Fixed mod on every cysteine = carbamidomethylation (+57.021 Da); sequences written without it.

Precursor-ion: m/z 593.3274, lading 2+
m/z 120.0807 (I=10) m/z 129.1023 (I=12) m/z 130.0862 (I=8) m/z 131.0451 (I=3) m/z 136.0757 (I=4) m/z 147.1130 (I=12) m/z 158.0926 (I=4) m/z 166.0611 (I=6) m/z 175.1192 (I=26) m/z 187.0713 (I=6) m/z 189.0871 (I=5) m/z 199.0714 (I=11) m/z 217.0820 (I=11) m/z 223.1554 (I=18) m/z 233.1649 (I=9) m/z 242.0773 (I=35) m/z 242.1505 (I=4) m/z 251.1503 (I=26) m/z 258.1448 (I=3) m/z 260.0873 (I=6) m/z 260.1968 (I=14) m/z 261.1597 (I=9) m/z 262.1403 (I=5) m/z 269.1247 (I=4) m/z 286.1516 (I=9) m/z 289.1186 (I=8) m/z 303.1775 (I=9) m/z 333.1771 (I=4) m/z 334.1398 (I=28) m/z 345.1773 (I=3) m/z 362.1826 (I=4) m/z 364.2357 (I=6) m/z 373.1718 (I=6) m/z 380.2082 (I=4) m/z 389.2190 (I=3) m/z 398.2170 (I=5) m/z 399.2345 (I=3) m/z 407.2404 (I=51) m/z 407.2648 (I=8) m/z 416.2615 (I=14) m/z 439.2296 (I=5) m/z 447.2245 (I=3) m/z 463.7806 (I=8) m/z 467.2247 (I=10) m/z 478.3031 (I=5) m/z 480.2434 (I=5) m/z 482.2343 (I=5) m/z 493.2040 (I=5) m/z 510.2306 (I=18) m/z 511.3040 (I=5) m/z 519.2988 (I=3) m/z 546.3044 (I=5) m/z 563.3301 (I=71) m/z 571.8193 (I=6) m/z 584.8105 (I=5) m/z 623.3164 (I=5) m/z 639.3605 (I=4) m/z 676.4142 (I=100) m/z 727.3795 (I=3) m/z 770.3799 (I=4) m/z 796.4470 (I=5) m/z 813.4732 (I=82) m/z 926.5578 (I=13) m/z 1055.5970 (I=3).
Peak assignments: 676.4142 [y5] | 813.4732 [y6] | 563.3301 [y4] | 407.2404 [y6 2+] | 242.0773 [b2-H2O] | 175.1192 [y1] | 251.1503 [internal IH] | 223.1554 [internal IH-CO] | 510.2306 [b4] | 416.2615 [y3] | 926.5578 [y7] | 120.0807 [imm(F)] | 303.1775 [y2] | 233.1649 [internal LF-CO] | 286.1516 [y2-NH3] | 261.1597 [internal LF] | 463.7806 [y7 2+] | 260.0873 [b2] | 364.2357 [internal IHL] | 373.1718 [b3] | 546.3044 [y4-NH3] | 796.4470 [y6-NH3] | 623.3164 [b5] | 584.8105 [precursor-NH3 2+] | 482.2343 [a4] | 511.3040 [internal IHLF] | 398.2170 [internal HLF] | 242.1505 [internal LQ] | 158.0926 [y1-NH3] | 770.3799 [b6] | 131.0451 [b1] | 519.2988 [y8-H2O 2+] | 399.2345 [y3-NH3] | 345.1773 [a3] | 1055.5970 [y8] | 389.2190 [internal FLQ]
Leading candidate: (carb)-SEIHLFLQR, strong, 90%
Modifications: carbamylation on the N-terminus
Formula: C53H84N16O15
Theoretical neutral mass: 1184.6302 Da
Precursor error: +8.5 ppm
Order not fixed by the main ion series: none

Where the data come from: The sample analysed here came from Homo sapiens. Protease for the digest: trypsin. Fragmentation by HCD.